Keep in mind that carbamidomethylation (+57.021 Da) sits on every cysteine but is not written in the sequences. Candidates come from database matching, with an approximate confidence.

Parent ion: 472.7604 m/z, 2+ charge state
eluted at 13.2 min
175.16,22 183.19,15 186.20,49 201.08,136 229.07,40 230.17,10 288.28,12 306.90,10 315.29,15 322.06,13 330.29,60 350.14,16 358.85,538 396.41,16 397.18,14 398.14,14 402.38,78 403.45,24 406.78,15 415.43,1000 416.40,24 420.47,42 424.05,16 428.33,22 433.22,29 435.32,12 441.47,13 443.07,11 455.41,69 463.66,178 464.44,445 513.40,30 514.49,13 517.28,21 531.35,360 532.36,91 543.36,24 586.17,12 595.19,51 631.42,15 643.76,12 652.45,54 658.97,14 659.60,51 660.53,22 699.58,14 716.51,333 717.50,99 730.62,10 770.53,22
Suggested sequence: DLGKENIR
Probability: 99%
Other candidates: none
Monoisotopic mass: 943.5087 Da | Precursor mass error: -2.6 ppm | Organism: Bacillus subtilis | Precursor neutral mass: 943.506 Da | Residues the ladder does not order: N6-I7
Fragment ions: 175.16 is y1, 402.38 is y3, 531.35 is y4, 659.60 is y5, 330.29 is y5 2+, 716.51 is y6, 358.85 is y6 2+, 415.43 is y7 2+, 229.07 is b2, 543.36 is b5, 770.53 is b7, 513.40 is y4-H2O, 201.08 is a2, 463.66 is parent-H2O 2+, 403.45 is y3 13C, 514.49 is y4-H2O 13C, 532.36 is y4 13C, 660.53 is y5 13C, 717.50 is y6 13C

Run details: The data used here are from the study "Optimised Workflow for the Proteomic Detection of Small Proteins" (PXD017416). Sample from Bacillus subtilis subsp. subtilis str. 168. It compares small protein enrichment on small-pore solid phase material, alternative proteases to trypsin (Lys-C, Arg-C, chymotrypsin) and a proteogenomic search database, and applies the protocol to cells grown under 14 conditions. Sample details: strain: 168 trp+; material: cells (intracellular proteins); extract: Arg-C digest; method: LTQ Orbitrap Elite, CID. Enzymatic digestion was performed using trypsin. Fragmentation technique: CID. Fragment tolerance: 0.5 m/z.